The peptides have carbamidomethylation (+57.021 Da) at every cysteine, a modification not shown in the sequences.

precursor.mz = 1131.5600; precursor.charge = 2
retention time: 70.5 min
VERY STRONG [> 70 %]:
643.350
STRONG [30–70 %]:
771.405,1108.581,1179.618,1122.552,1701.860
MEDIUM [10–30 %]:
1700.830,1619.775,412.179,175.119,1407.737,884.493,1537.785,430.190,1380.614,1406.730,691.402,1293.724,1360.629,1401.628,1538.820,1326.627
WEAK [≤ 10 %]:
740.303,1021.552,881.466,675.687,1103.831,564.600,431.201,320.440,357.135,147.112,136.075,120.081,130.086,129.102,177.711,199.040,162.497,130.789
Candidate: TTSSAIYMN[Deamidated]LASHIQPGTVNR
Confidence: 80%
Other possibilities: TTSSAIYMNLASHIQPGTVNR isolated at M+1, 10%
Protein's organism: Homo sapiens
Fragment ions for the first candidate: 136.075 -> imm. Y | 175.119 -> y1 | 430.190 -> b5-H2O | 643.350 -> y6 | 771.405 -> y7 | 884.493 -> y8 | 1021.552 -> y9 | 1108.581 -> y10 | 1122.552 -> precursor-H2O++ | 1179.618 -> y11 | 1360.629 -> b13-H2O | 1407.737 -> y13 | 1619.775 -> b15 | 1701.860 -> y15

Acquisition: Biological source: Homo sapiens. Conditions of this sample: run type: fraction series; strain: HEK293; material: cells; dose: 1 mg peptide; fraction: 06. Digestion was done with trypsin. Fragmentation mode: HCD.